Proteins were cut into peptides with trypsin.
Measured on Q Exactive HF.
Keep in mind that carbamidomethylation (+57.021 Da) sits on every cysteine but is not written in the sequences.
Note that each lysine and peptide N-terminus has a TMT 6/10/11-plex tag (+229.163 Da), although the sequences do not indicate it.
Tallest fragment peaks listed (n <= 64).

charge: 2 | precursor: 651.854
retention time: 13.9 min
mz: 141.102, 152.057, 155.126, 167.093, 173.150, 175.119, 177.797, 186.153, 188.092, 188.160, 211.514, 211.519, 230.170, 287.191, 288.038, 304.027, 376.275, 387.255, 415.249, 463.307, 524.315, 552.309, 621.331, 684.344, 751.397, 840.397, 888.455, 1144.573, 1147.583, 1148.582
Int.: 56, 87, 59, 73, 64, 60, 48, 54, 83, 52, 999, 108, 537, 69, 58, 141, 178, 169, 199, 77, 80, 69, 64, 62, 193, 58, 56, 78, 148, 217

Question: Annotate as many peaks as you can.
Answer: cleaved tag at 230.170, b(1) at 287.191, y(1) at 376.275, a(2) at 387.255, b(2) at 415.249, y(2) at 463.307, a(3) at 524.315, b(3) at 552.309, y(4) at 751.397, b(5) at 840.397, y(5) at 888.455

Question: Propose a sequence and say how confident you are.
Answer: GQHCQSK (prob. 98%)

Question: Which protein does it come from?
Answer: Tetratricopeptide repeat protein 1 (Ttc1, Q91Z38), residues 38 to 44.

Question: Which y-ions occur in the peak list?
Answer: y1, y2, y4 and y5.

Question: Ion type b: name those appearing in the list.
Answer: b1, b2, b3 and b5.

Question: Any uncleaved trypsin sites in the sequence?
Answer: None.